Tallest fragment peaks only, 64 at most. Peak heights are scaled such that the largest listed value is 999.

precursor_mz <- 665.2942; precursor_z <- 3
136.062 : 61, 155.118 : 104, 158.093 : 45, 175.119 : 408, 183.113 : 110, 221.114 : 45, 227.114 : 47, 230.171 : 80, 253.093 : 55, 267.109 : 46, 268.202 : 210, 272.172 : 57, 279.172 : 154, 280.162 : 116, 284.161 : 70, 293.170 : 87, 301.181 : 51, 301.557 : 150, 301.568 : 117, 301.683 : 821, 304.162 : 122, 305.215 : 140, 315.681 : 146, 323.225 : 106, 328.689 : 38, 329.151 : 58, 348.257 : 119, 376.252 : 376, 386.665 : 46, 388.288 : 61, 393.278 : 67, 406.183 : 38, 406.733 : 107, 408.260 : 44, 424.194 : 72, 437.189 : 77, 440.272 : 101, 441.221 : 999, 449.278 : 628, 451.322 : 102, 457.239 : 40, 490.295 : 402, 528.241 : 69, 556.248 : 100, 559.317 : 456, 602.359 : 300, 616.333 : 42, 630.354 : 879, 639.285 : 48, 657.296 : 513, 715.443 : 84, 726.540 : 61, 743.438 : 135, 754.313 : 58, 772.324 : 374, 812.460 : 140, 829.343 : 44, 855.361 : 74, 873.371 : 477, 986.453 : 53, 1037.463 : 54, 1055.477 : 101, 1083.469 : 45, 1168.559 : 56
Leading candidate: [TMTpro]-ANS[Phospho]ALS[Phospho]LTDTDHER, probability 99%
Molecular formula: C69[13C]7H127N21[15N]2O35P2 | Error: +4.6 ppm | Explained intensity: 59% | Bond coverage: 11 of 13 | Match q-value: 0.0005 | Protein's organism: Mus musculus | Neutral mass: 1992.861 Da | Stretches of unproven order: A4-S6
Ion assignments: y1-17 at 158.093, y1 at 175.119, y3^2 at 221.114, internal-DH at 253.093, internal-HE at 267.109, y2 at 304.162, cleaved tag at 305.215, y5^2 at 329.151, a1 at 348.257, b1 at 376.252, y6^2 at 386.665, y3-17 at 424.194, y7^2 at 437.189, y3 at 441.221, b2 at 490.295, y9-98^2 at 528.241, y4 at 556.248, b3-98 at 559.317, b4-98 at 630.354, b3-18 at 639.285, b3 at 657.296, b5-98 at 743.438, y6-18 at 754.313, y6 at 772.324, y7-18 at 855.361, y7 at 873.371, y8 at 986.453, y9-98 at 1055.477, y10-98 at 1168.559

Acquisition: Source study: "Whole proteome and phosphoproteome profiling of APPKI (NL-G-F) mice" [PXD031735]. Species of origin: Mus musculus. Sample conditions: material: brain. Protein cleavage by trypsin. Precursors were fragmented using HCD; instrument: Q Exactive HF.